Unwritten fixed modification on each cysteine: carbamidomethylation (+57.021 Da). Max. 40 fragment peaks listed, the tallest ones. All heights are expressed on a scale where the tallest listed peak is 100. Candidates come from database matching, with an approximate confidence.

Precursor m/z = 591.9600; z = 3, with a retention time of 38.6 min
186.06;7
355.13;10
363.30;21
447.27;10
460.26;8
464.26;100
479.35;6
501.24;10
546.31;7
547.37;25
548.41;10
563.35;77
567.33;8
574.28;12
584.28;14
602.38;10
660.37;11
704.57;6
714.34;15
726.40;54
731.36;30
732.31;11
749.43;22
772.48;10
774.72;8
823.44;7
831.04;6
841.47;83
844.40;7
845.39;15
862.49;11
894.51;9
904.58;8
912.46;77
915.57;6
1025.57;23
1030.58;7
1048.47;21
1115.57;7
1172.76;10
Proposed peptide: ANSDLTFLADYVTTSR
Probability correct: 0.99
Formula: C77H120N20O28 | Error: +0.0 ppm | Explained intensity: 81% | Backbone bonds with an ion: 10 of 15 | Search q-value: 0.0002 | Order not fixed by the main ion series: A1-N2, S3-L5, T14-R16
Fragment ions: y4 at 464.26 | y7 at 841.47 | y8 at 912.46 | y5 at 563.35 | y6 at 726.40 | b7-H2O at 731.36 | y9 at 1025.57 | b7 at 749.43 | b10 at 1048.47 | y3 at 363.30 | b8-NH3 at 845.39 | b6-H2O at 584.28 | a6 at 574.28 | b8 at 862.49 | b6 at 602.38 | b5 at 501.24 | y4-NH3 at 447.27 | y10 at 1172.76 | y8-H2O at 894.51 | y5-NH3 at 546.31 | b2 at 186.06 | b8-H2O at 844.40 | b10-H2O at 1030.58 | y7-H2O at 823.44 | b9-H2O at 915.57

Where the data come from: The sample: run type: fraction series; organism: Candidatus Nanohaloarchaeum antarcticus with Halorubrum lacusprofundi (enrichment co-culture); material: cells (whole cell protein extract); extract: SDS-PAGE gel slice, in-gel trypsin digest; fraction: gel slice 52-95 kDa. The proteins were cleaved with trypsin. Data acquired on Orbitrap Fusion Lumos. Fragment m/z values are accurate only to about 0.5.